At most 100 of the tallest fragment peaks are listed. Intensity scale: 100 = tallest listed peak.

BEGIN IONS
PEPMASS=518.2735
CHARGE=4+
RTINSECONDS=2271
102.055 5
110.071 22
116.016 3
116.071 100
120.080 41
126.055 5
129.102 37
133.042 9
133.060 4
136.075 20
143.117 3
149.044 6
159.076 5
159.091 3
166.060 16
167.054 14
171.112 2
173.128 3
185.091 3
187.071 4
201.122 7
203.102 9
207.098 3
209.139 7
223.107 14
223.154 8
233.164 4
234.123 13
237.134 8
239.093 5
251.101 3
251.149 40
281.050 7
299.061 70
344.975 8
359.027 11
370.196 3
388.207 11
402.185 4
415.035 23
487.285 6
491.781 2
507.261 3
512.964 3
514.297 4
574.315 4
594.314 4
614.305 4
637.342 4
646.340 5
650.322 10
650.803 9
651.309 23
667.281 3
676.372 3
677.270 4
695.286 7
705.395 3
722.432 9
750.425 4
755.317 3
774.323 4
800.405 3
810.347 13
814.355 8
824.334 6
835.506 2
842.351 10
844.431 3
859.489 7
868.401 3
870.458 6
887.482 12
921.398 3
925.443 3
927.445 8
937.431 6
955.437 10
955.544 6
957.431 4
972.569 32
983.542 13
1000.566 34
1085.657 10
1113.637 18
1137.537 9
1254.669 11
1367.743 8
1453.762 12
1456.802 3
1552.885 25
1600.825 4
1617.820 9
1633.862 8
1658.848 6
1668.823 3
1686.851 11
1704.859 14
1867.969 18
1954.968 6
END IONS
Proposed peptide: IHHVKTNGILFC(cam)GRFSSP [99%]
Formula: C93H144N28O24S
Theoretical neutral mass: 2069.0629 Da
Precursor mass error: +1.0 ppm
Cleavages seen: 12 of 17
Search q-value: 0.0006
Neutral mass: 2069.065 Da
Peak labels: immonium H 110.071, y1 116.071, immonium F 120.080, immonium C(cam) 133.042, y2-H2O 185.091, y2 203.102, a2 223.154, b2 251.149, b3-H2O 370.196, b3 388.207, b4 487.285, b9-H2O 2+ 491.781, b15 3+ 594.314, y6 650.322, y7 810.347, a8 859.489, b8-NH3 870.458, b8 887.482, y8 957.431, a9 972.569, b9-NH3 983.542, b9 1000.566, a10 1085.657, b10 1113.637, b14 1633.862, b16 1867.969, b17 1954.968

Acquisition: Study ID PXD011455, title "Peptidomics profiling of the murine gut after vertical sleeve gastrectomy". The sample comes from Mus musculus. Sample conditions: extract: 80% acetonitrile supernatant, HLB solid phase extraction, reduced and alkylated peptides. Prep note: protease digestion skipped. Recorded on Q Exactive.